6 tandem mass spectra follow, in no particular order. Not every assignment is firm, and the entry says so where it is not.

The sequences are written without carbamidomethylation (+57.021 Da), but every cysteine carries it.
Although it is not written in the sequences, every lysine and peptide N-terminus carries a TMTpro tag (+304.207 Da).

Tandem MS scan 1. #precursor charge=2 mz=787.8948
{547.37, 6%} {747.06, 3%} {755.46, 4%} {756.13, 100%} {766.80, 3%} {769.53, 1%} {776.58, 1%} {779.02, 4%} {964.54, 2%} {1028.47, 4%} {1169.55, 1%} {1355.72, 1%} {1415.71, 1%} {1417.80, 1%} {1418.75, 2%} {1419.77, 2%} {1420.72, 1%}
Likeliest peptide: TMATM[Oxidation]GDTLASR
ID confidence: 40%
Next best: TM[Oxidation]ATMGDTLASR (20%)
Localization is not certain.
Neutral mass: 1573.775 Da
Fragment ions (first sequence):
{547.37, 6%}(y(5)) {747.06, 3%}(?) {755.46, 4%}(?) {756.13, 100%}(?) {766.80, 3%}(?) {769.53, 1%}(?) {776.58, 1%}(?) {779.02, 4%}(prec-H2O++) {964.54, 2%}(?) {1028.47, 4%}(b(7)) {1169.55, 1%}(?) {1355.72, 1%}(?) {1415.71, 1%}(?) {1417.80, 1%}(?) {1418.75, 2%}(?) {1419.77, 2%}(?) {1420.72, 1%}(?)

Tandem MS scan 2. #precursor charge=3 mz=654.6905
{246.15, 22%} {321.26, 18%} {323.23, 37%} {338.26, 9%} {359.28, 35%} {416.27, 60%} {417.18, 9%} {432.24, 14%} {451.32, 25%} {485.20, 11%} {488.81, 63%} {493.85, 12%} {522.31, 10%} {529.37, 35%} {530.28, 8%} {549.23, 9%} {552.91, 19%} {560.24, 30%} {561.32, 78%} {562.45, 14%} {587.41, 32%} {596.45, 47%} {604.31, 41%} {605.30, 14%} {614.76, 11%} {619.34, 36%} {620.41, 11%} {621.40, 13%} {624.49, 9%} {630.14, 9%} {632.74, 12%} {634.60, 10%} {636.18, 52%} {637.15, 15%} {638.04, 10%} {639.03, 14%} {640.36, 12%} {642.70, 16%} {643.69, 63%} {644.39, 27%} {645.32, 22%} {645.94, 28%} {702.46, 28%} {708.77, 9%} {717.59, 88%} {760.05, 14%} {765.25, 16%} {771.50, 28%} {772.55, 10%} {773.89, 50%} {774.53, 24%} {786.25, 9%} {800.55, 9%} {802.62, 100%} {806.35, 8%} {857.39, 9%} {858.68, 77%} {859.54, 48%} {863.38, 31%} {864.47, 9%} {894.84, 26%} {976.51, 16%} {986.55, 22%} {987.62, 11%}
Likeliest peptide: EGEGEGLQSLEIGIAR
ID confidence: 99%
Next best: -
Neutral mass: 1961.050 Da
Fragment ions:
{246.15, 22%}(y(2)) {321.26, 18%}(?) {323.23, 37%}(?) {338.26, 9%}(?) {359.28, 35%}(y(3)) {416.27, 60%}(y(4)) {417.18, 9%}(y(4) isotope) {432.24, 14%}(?) {451.32, 25%}(?) {485.20, 11%}(?) {488.81, 63%}(?) {493.85, 12%}(y(9)++) {522.31, 10%}(?) {529.37, 35%}(y(5)) {530.28, 8%}(y(5) isotope) {549.23, 9%}(?) {552.91, 19%}(b(8)++) {560.24, 30%}(?) {561.32, 78%}(?) {562.45, 14%}(?) {587.41, 32%}(b(9)-H2O++) {596.45, 47%}(b(9)++) {604.31, 41%}(?) {605.30, 14%}(?) {614.76, 11%}(?) {619.34, 36%}(?) {620.41, 11%}(?) {621.40, 13%}(?) {624.49, 9%}(?) {630.14, 9%}(?) {632.74, 12%}(?) {634.60, 10%}(?) {636.18, 52%}(?) {637.15, 15%}(?) {638.04, 10%}(?) {639.03, 14%}(?) {640.36, 12%}(y(6)-H2O) {642.70, 16%}(?) {643.69, 63%}(y(12)++) {644.39, 27%}(?) {645.32, 22%}(?) {645.94, 28%}(?) {702.46, 28%}(?) {708.77, 9%}(?) {717.59, 88%}(b(11)++) {760.05, 14%}(?) {765.25, 16%}(?) {771.50, 28%}(y(7)) {772.55, 10%}(y(7) isotope) {773.89, 50%}(b(12)++) {774.53, 24%}(?) {786.25, 9%}(?) {800.55, 9%}(?) {802.62, 100%}(b(13)++) {806.35, 8%}(b(5)) {857.39, 9%}(?) {858.68, 77%}(y(8) or b(14)++) {859.54, 48%}(?) {863.38, 31%}(b(6)) {864.47, 9%}(b(6) isotope) {894.84, 26%}(?) {976.51, 16%}(b(7)) {986.55, 22%}(y(9)) {987.62, 11%}(y(9) isotope)

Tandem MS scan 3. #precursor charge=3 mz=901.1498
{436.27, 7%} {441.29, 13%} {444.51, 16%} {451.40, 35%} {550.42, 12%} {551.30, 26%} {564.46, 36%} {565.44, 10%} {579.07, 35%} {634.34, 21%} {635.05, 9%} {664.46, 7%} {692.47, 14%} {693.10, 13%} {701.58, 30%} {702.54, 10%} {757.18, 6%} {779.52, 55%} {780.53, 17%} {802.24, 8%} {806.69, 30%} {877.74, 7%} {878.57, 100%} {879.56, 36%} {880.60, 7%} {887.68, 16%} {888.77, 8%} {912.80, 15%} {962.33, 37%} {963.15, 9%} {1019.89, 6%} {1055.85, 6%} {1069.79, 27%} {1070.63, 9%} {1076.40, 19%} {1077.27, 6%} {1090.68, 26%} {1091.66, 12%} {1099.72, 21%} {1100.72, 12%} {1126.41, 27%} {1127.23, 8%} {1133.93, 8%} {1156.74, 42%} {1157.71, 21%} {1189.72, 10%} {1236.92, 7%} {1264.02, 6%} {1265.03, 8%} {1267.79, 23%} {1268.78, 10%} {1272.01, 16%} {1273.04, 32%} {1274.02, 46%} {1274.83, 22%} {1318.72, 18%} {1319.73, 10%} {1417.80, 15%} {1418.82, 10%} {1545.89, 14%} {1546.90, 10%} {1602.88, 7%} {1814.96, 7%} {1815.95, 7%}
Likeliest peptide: MDIDVPDVEVQGPDWHLK
ID confidence: 99%
Next best: -
Neutral mass: 2700.428 Da
Fragment ions:
{436.27, 7%}(b(1)) {441.29, 13%}(?) {444.51, 16%}(y(4)++) {451.40, 35%}(y(1)) {550.42, 12%}(y(6)++) {551.30, 26%}(b(2)) {564.46, 36%}(y(2)) {565.44, 10%}(y(2) isotope) {579.07, 35%}(y(7)++) {634.34, 21%}(?) {635.05, 9%}(?) {664.46, 7%}(b(3)) {692.47, 14%}(y(9)++) {693.10, 13%}(?) {701.58, 30%}(y(3)) {702.54, 10%}(y(3) isotope) {757.18, 6%}(y(10)++) {779.52, 55%}(b(4)) {780.53, 17%}(b(4) isotope) {802.24, 8%}(b(12)++) {806.69, 30%}(y(11)++) {877.74, 7%}(?) {878.57, 100%}(b(5)) {879.56, 36%}(b(5) isotope) {880.60, 7%}(?) {887.68, 16%}(y(4)) {888.77, 8%}(y(4) isotope) {912.80, 15%}(y(13)++) {962.33, 37%}(y(14)++) {963.15, 9%}(?) {1019.89, 6%}(y(15)++) {1055.85, 6%}(?) {1069.79, 27%}(b(16)++) {1070.63, 9%}(?) {1076.40, 19%}(y(16)++) {1077.27, 6%}(?) {1090.68, 26%}(b(7)) {1091.66, 12%}(b(7) isotope) {1099.72, 21%}(y(6)) {1100.72, 12%}(y(6) isotope) {1126.41, 27%}(b(17)++) {1127.23, 8%}(?) {1133.93, 8%}(y(17)++) {1156.74, 42%}(y(7)) {1157.71, 21%}(y(7) isotope) {1189.72, 10%}(b(8)) {1236.92, 7%}(?) {1264.02, 6%}(?) {1265.03, 8%}(?) {1267.79, 23%}(y(8)-NH3) {1268.78, 10%}(y(8)-NH3 isotope) {1272.01, 16%}(?) {1273.04, 32%}(?) {1274.02, 46%}(?) {1274.83, 22%}(?) {1318.72, 18%}(b(9)) {1319.73, 10%}(b(9) isotope) {1417.80, 15%}(b(10)) {1418.82, 10%}(b(10) isotope) {1545.89, 14%}(b(11)) {1546.90, 10%}(b(11) isotope) {1602.88, 7%}(b(12)) {1814.96, 7%}(b(14)) {1815.95, 7%}(b(14) isotope)

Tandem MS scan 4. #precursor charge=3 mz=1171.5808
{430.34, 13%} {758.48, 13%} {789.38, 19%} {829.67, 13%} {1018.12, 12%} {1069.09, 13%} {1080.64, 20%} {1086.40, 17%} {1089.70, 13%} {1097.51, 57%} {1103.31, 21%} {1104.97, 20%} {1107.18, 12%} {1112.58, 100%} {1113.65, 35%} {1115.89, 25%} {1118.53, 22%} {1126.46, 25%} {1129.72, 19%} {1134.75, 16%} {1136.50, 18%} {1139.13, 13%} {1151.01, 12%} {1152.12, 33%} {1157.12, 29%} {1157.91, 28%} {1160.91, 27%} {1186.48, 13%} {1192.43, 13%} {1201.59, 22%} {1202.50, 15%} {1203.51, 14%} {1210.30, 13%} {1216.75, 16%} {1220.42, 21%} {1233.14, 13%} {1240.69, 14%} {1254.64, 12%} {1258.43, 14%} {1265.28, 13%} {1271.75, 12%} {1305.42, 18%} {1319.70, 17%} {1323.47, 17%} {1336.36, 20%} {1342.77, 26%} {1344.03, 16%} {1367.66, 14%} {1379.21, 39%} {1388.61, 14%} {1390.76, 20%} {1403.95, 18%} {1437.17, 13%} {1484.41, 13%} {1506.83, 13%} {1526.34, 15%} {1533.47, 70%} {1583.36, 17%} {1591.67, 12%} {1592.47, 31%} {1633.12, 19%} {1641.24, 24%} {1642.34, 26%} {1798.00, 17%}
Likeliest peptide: GQWLSGFFDYGSFSEIM[Oxidation]QPWAQTVVVGR
ID confidence: 90%
Next best: -
Neutral mass: 3511.721 Da
Fragment ions:
{430.34, 13%}(y(4)) {758.48, 13%}(y(7)) {789.38, 19%}(b(4)) {829.67, 13%}(y(8)) {1018.12, 12%}(?) {1069.09, 13%}(?) {1080.64, 20%}(b(7)) {1086.40, 17%}(y(19)++) {1089.70, 13%}(?) {1097.51, 57%}(?) {1103.31, 21%}(?) {1104.97, 20%}(?) {1107.18, 12%}(?) {1112.58, 100%}(y(10)) {1113.65, 35%}(y(10) isotope) {1115.89, 25%}(?) {1118.53, 22%}(?) {1126.46, 25%}(?) {1129.72, 19%}(?) {1134.75, 16%}(y(20)-H2O++) {1136.50, 18%}(?) {1139.13, 13%}(?) {1151.01, 12%}(?) {1152.12, 33%}(?) {1157.12, 29%}(?) {1157.91, 28%}(?) {1160.91, 27%}(?) {1186.48, 13%}(?) {1192.43, 13%}(?) {1201.59, 22%}(?) {1202.50, 15%}(?) {1203.51, 14%}(?) {1210.30, 13%}(?) {1216.75, 16%}(?) {1220.42, 21%}(?) {1233.14, 13%}(?) {1240.69, 14%}(y(11)) {1254.64, 12%}(?) {1258.43, 14%}(?) {1265.28, 13%}(?) {1271.75, 12%}(?) {1305.42, 18%}(?) {1319.70, 17%}(?) {1323.47, 17%}(?) {1336.36, 20%}(?) {1342.77, 26%}(b(9) or b(20)++) {1344.03, 16%}(?) {1367.66, 14%}(?) {1379.21, 39%}(?) {1388.61, 14%}(?) {1390.76, 20%}(?) {1403.95, 18%}(?) {1437.17, 13%}(?) {1484.41, 13%}(?) {1506.83, 13%}(?) {1526.34, 15%}(?) {1533.47, 70%}(b(24)-H2O++) {1583.36, 17%}(?) {1591.67, 12%}(b(25)++) {1592.47, 31%}(?) {1633.12, 19%}(?) {1641.24, 24%}(b(26)++) {1642.34, 26%}(?) {1798.00, 17%}(?)

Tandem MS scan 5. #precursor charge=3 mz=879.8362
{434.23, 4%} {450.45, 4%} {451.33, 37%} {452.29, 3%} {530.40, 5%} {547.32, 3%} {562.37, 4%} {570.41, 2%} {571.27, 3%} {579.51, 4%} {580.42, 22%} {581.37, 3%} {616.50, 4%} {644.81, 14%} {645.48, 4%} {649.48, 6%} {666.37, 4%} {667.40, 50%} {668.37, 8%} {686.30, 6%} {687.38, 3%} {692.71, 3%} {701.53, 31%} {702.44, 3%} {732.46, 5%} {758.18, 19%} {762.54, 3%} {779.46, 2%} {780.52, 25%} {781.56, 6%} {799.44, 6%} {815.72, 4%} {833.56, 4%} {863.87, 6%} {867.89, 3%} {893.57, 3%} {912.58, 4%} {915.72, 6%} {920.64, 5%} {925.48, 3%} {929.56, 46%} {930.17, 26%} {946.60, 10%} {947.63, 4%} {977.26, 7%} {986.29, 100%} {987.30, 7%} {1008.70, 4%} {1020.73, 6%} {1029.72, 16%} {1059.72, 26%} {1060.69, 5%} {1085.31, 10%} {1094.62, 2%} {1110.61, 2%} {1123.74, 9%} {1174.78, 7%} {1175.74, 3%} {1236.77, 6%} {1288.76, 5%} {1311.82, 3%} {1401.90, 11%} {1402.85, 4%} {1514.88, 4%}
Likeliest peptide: ELGQTLIDGGILDDIISEK
ID confidence: 99%
Next best: -
Neutral mass: 2636.487 Da
Fragment ions:
{434.23, 4%}(b(1)) {450.45, 4%}(?) {451.33, 37%}(y(1)) {452.29, 3%}(y(1) isotope) {530.40, 5%}(?) {547.32, 3%}(b(2)) {562.37, 4%}(?) {570.41, 2%}(?) {571.27, 3%}(?) {579.51, 4%}(?) {580.42, 22%}(y(2)) {581.37, 3%}(y(2) isotope) {616.50, 4%}(b(9)++) {644.81, 14%}(b(10)++) {645.48, 4%}(?) {649.48, 6%}(y(3)-H2O) {666.37, 4%}(?) {667.40, 50%}(y(3)) {668.37, 8%}(y(3) isotope) {686.30, 6%}(?) {687.38, 3%}(?) {692.71, 3%}(?) {701.53, 31%}(b(11)++) {702.44, 3%}(?) {732.46, 5%}(?) {758.18, 19%}(b(12)++) {762.54, 3%}(y(4)-H2O) {779.46, 2%}(?) {780.52, 25%}(y(4)) {781.56, 6%}(y(4) isotope) {799.44, 6%}(?) {815.72, 4%}(?) {833.56, 4%}(b(5)) {863.87, 6%}(?) {867.89, 3%}(?) {893.57, 3%}(y(5)) {912.58, 4%}(?) {915.72, 6%}(?) {920.64, 5%}(?) {925.48, 3%}(?) {929.56, 46%}(b(15)++) {930.17, 26%}(?) {946.60, 10%}(b(6)) {947.63, 4%}(b(6) isotope) {977.26, 7%}(?) {986.29, 100%}(b(16)++) {987.30, 7%}(?) {1008.70, 4%}(?) {1020.73, 6%}(?) {1029.72, 16%}(b(17)++) {1059.72, 26%}(b(7)) {1060.69, 5%}(b(7) isotope) {1085.31, 10%}(b(18)-H2O++) {1094.62, 2%}(?) {1110.61, 2%}(?) {1123.74, 9%}(y(7)) {1174.78, 7%}(b(8)) {1175.74, 3%}(b(8) isotope) {1236.77, 6%}(y(8)) {1288.76, 5%}(b(10)) {1311.82, 3%}(?) {1401.90, 11%}(b(11)) {1402.85, 4%}(b(11) isotope) {1514.88, 4%}(b(12))

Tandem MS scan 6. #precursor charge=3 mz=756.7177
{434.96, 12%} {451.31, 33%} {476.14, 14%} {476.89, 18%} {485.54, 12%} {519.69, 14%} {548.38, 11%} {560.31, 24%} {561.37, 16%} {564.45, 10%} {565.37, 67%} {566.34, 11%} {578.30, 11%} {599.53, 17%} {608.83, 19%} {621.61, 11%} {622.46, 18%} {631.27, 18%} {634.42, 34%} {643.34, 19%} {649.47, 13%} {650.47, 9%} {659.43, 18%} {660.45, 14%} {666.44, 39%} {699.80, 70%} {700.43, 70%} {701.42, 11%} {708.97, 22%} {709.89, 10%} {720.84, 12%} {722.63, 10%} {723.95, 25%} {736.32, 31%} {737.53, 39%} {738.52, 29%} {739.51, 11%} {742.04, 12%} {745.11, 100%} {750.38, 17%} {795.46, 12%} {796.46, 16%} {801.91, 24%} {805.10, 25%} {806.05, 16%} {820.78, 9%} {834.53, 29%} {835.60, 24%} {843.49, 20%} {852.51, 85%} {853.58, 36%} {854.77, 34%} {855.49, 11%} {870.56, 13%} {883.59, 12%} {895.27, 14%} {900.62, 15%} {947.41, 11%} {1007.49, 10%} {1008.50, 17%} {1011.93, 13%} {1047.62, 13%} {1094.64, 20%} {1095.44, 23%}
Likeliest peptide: WETFCTSSLGETNK
ID confidence: 90%
Next best: -
Neutral mass: 2267.131 Da
Fragment ions:
{434.96, 12%}(?) {451.31, 33%}(y(1)) {476.14, 14%}(?) {476.89, 18%}(?) {485.54, 12%}(?) {519.69, 14%}(?) {548.38, 11%}(y(2)-NH3) {560.31, 24%}(?) {561.37, 16%}(?) {564.45, 10%}(?) {565.37, 67%}(y(2)) {566.34, 11%}(y(2) isotope) {578.30, 11%}(?) {599.53, 17%}(?) {608.83, 19%}(b(7)++) {621.61, 11%}(?) {622.46, 18%}(?) {631.27, 18%}(?) {634.42, 34%}(?) {643.34, 19%}(?) {649.47, 13%}(?) {650.47, 9%}(?) {659.43, 18%}(?) {660.45, 14%}(?) {666.44, 39%}(y(3)) {699.80, 70%}(b(9)-H2O++) {700.43, 70%}(?) {701.42, 11%}(?) {708.97, 22%}(b(9)++) {709.89, 10%}(?) {720.84, 12%}(?) {722.63, 10%}(?) {723.95, 25%}(?) {736.32, 31%}(?) {737.53, 39%}(b(10)++) {738.52, 29%}(?) {739.51, 11%}(?) {742.04, 12%}(?) {745.11, 100%}(?) {750.38, 17%}(?) {795.46, 12%}(y(4)) {796.46, 16%}(?) {801.91, 24%}(b(11)++) {805.10, 25%}(?) {806.05, 16%}(?) {820.78, 9%}(?) {834.53, 29%}(y(5)-H2O) {835.60, 24%}(?) {843.49, 20%}(?) {852.51, 85%}(y(5)) {853.58, 36%}(y(5) isotope) {854.77, 34%}(?) {855.49, 11%}(?) {870.56, 13%}(?) {883.59, 12%}(?) {895.27, 14%}(?) {900.62, 15%}(?) {947.41, 11%}(?) {1007.49, 10%}(?) {1008.50, 17%}(?) {1011.93, 13%}(?) {1047.62, 13%}(?) {1094.64, 20%}(?) {1095.44, 23%}(?)

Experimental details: This one is from Homo sapiens. The sample: strain: HEK293A; material: cells; extract: streptavidin pulldown of biotinylated proteins; multiplexed conditions: Galphaq(Q209L)-TurboID, Galphaq(wild type)-TurboID, TurboID-CaaX control. Cleavage enzyme: trypsin. Peptides were fragmented with CID and the spectra were recorded on Orbitrap Fusion. MS2 resolution: low (0.5 m/z tolerance).